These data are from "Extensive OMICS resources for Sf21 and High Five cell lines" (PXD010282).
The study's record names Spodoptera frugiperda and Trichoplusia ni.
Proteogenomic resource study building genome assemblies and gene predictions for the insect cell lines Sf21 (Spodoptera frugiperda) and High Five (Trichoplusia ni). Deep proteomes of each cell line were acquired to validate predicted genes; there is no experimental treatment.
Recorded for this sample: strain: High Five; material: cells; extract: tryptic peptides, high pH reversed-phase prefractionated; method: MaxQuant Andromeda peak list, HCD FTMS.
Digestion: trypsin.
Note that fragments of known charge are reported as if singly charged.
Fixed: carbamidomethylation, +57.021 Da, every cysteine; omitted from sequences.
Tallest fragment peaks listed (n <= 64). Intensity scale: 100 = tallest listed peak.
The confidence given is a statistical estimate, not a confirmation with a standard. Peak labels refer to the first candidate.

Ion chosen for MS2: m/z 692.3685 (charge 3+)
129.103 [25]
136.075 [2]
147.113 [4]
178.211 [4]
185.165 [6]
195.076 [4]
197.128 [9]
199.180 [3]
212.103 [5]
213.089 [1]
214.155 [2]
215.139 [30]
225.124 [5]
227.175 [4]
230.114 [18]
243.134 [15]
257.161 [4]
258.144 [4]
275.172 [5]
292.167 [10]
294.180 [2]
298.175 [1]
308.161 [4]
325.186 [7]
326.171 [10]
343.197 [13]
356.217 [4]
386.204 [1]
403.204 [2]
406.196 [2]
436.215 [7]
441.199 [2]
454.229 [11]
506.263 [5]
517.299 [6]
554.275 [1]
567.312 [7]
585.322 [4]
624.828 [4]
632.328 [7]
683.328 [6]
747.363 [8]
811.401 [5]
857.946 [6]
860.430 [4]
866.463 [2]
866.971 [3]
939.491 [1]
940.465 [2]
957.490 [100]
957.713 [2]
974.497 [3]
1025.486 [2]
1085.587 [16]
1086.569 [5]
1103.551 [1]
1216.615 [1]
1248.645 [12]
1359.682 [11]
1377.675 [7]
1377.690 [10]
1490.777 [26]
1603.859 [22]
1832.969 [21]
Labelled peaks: 147.113 -> y1 +K, 275.172 -> y2 +Q, 517.299 -> y4 +LE, 632.328 -> y5 +D, 860.430 -> y7 +LD, 957.490 -> y8 +P, 1085.587 -> y9 +K, 1248.645 -> y10 +Y, 624.828 -> y10++, 1377.690 -> y11 +E, 1490.777 -> y12 +I, 1603.859 -> y13 +L, 866.463 -> y14++ +Q, 1832.969 -> y15 +T, 243.134 -> b2 +EL, 585.322 -> b5 +TQL, 129.103 -> y1-H2O, 257.161 -> y2-H2O, 258.144 -> y2-NH3, 386.204 -> y3-H2O, 940.465 -> y8-NH3, 1359.682 -> y11-H2O, 857.946 -> y14-NH3++, 225.124 -> b2-H2O, 326.171 -> b3-H2O, 454.229 -> b4-H2O, 567.312 -> b5-H2O, 215.139 -> a2, 199.180 -> internal LI-CO, 212.103 -> internal TQ-H2O, 227.175 -> internal LI, 230.114 -> internal TQ, 292.167 -> internal YK, 325.186 -> internal LTQ-H2O, 343.197 -> internal LTQ, 356.217 -> internal LIE, 406.196 -> internal IEY, 441.199 -> internal PLDD, 683.328 -> internal PLDDLE, 136.075 -> immonium Y, 866.971 -> y14++ iso1
Plausible peptides:
  ELTQLIEYKPLDDLEQK, probability 0.99
Modified residues: none; Chemical formula: C93H151N21O32; Calculated monoisotopic mass: 2074.0834 Da; Precursor mass error: +0.1 ppm; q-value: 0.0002